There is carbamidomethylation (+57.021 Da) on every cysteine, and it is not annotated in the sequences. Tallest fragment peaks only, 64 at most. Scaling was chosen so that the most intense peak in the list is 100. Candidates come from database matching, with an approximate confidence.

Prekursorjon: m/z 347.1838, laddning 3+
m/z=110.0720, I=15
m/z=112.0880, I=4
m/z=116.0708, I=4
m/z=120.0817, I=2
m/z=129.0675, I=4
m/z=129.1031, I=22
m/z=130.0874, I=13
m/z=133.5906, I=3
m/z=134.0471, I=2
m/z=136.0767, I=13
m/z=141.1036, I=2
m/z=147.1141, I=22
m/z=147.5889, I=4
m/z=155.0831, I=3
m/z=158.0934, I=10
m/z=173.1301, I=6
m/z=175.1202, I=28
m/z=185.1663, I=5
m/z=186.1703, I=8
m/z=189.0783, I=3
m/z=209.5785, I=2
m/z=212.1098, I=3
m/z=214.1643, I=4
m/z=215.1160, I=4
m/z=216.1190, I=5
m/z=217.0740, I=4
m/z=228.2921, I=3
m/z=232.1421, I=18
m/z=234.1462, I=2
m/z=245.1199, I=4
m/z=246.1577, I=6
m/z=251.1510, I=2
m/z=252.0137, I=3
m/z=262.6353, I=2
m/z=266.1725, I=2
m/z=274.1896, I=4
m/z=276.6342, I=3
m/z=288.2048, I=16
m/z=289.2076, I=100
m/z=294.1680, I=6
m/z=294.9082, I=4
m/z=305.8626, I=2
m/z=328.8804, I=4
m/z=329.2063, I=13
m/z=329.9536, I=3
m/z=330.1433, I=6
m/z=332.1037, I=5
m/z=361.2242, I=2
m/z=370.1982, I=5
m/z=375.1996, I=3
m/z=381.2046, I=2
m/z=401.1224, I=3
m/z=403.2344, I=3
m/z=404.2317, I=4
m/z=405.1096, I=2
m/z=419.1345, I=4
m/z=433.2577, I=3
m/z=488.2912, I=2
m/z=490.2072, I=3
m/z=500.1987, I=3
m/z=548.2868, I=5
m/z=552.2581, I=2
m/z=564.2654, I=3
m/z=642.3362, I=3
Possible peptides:
- RHEELEAR (confident)
PTMs: none
Formula: C42H70N16O15
Theoretical neutral mass: 1038.5207 Da
Mass error: +8.6 ppm
Explained intensity: 19%
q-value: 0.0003
Observed mass: 1038.530 Da
Residues the ladder does not order: R1-H2
Peak assignments: 175.1202 is y1+ | 246.1577 is y2+ | 375.1996 is y3+ | 488.2912 is y4+ | 294.1680 is b2+ | 147.5889 is b2++ | 212.1098 is b3++ | 552.2581 is b4+ | 276.6342 is b4++ | 158.0934 is y1-NH3+ | 266.1725 is a2+ | 110.0720 is immonium H | 112.0880 is immonium R-NH3

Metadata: The origin of the sample is Bombyx mori. Sample details: material: whole animal; time: egg, freshly laid (white); stage: egg. The protease used was trypsin. How were the spectra acquired? On Orbitrap Exploris 480, using HCD.